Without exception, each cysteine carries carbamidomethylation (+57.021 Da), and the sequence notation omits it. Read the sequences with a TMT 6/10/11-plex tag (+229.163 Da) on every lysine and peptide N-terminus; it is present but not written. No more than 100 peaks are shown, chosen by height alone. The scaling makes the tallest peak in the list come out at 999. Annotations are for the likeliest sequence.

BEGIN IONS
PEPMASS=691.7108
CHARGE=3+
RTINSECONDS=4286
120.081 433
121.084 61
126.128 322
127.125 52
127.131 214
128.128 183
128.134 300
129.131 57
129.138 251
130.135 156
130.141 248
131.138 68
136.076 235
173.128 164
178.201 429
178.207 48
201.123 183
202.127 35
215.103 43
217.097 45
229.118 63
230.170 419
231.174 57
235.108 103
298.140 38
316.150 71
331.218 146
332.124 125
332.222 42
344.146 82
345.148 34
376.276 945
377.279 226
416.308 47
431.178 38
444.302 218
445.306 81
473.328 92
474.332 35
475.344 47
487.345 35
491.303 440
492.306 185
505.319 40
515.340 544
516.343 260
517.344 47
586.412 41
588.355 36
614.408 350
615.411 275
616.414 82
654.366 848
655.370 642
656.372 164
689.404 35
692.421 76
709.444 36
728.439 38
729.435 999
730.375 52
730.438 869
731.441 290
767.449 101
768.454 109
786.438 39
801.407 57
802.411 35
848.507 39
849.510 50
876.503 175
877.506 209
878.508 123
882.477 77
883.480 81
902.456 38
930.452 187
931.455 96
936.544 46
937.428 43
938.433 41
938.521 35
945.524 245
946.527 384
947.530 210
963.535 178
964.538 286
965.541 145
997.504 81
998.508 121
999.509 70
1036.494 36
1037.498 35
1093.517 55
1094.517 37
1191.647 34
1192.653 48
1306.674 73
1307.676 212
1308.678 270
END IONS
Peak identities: [(729.435, "b5"), (376.276, "y1"), (730.438, "b5 isotope"), (654.366, "y3"), (655.370, "y3 isotope"), (515.340, "b3"), (491.303, "y2"), (120.081, "imm F"), (230.170, "whole tag"), (614.408, "b4"), (126.128, "tag reporter"), (128.134, "tag reporter"), (731.441, "b5 2nd isotope"), (615.411, "b4 isotope"), (516.343, "b3 isotope"), (129.138, "tag reporter"), (130.141, "tag reporter"), (945.524, "b7-H2O"), (136.076, "imm Y"), (377.279, "y1 isotope"), (444.302, "b2"), (127.131, "tag reporter"), (492.306, "y2 isotope"), (128.128, "tag reporter"), (201.123, "int. SL"), (963.535, "b7"), (876.503, "b6"), (656.372, "y3 2nd isotope"), (173.128, "int. SL-CO"), (130.135, "tag reporter"), (331.218, "b1"), (235.108, "int. FS"), (767.449, "y4"), (616.414, "b4 2nd isotope"), (344.146, "int. LDD"), (445.306, "b2 isotope"), (883.480, "y5 isotope"), (997.504, "y6"), (882.477, "y5"), (1306.674, "b10"), (316.150, "int. SLD"), (131.138, "tag reporter"), (229.118, "int. LD"), (121.084, "imm F isotope"), (129.131, "tag reporter"), (231.174, "whole tag isotope"), (127.125, "tag reporter"), (1192.653, "b9 isotope"), (416.308, "a2"), (517.344, "b3 2nd isotope"), (217.097, "int. FS-H2O"), (215.103, "int. VD"), (332.222, "b1 isotope"), (586.412, "a4"), (848.507, "a6"), (298.140, "int. SLD-H2O"), (431.178, "int. SLDD"), (487.345, "a3"), (202.127, "int. SL isotope"), (1191.647, "b9"), (345.148, "int. LDD isotope")]
Hits:
- TIAVDFSLDDIYDK	99%
Mods: only the fixed ones
Formula: C89[13C]8H151N17[15N]2O30
Monoisotopic mass: 2072.1083 Da
Explained intensity: 76%
Backbone bonds with an ion: 13 of 13
Organism: Mus musculus
Neutral mass: 2072.111 Da
Order not fixed by the main ion series: none

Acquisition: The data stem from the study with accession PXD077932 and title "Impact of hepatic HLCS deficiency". The sample originates from Mus musculus. Sample conditions: run type: fraction series; material: liver; genotype: Hlcs floxed; time: 24 h fasted; tmt mix: eGFP-injected control and iCre-injected Hlcs liver knockout; fraction: 5. Cleavage enzyme: trypsin. Spectra from Orbitrap Fusion Lumos, fragmentation method HCD.